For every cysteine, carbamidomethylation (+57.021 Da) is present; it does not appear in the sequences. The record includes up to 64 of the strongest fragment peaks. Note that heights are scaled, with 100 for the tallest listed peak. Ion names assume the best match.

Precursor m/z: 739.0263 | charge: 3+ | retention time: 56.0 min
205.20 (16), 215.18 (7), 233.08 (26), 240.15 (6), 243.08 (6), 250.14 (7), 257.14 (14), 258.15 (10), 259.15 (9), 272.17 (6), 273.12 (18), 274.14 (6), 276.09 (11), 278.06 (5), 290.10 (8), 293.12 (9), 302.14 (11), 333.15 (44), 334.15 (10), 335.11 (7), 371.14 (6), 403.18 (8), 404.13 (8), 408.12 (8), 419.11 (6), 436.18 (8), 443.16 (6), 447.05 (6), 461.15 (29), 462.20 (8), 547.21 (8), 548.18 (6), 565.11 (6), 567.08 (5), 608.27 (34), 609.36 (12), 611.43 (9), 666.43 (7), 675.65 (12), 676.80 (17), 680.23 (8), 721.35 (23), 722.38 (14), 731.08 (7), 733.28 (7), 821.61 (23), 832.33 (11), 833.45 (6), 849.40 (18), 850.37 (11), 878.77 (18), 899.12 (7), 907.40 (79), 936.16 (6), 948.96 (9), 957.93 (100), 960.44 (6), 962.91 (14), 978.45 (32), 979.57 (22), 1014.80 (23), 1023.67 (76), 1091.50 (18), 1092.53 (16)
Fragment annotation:
- y2 +EK, 276.09
- y3 +G, 333.15
- y4 +K, 461.15
- y5 +F, 608.27
- y6 +L, 721.35
- y7 +Q, 849.40
- y8 +E, 978.45
- y9 +I, 1091.50
- y13++, 821.61
- y14++ +N, 878.77
- y15++ +G, 907.40
- y16++ +T, 957.93
- b3 +GIM, 302.14
- b4 +T, 403.18
- y7-NH3, 832.33
- y8-H2O, 960.44
- y11-H2O++, 666.43
- y4 iso1, 462.20
- y5 iso1, 609.36
- y6 iso1, 722.38
- y7-NH3 iso1, 833.45
- y7 iso1, 850.37
- y8 iso1, 979.57
- y9 iso1, 1092.53
Rank 1: GIMTGNYEEEIEQLFKGEK, firm, 99%
Formula: C97H151N23O34S; Matched intensity: 56%; Backbone bonds with an ion: 12 of 18; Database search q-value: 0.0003; From protein: Methylthioribose-1-phosphate isomerase (mtnA, O31662); Order not fixed by the main ion series: G1-M3, Y7-E10, E18-K19

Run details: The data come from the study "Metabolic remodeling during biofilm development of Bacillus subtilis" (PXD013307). Origin (species): Bacillus subtilis subsp. subtilis NCIB 3610 = ATCC 6051 = DSM 10. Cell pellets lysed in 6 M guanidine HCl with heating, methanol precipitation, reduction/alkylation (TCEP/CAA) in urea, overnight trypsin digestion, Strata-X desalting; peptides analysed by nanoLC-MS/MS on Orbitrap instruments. Sample details: strain: NCIB 3610; material: pellicle biofilm cells; time: 28 h. Enzyme: trypsin. Fragmentation was carried out by HCD. Low-resolution MS/MS; allow 0.5 m/z on fragment masses.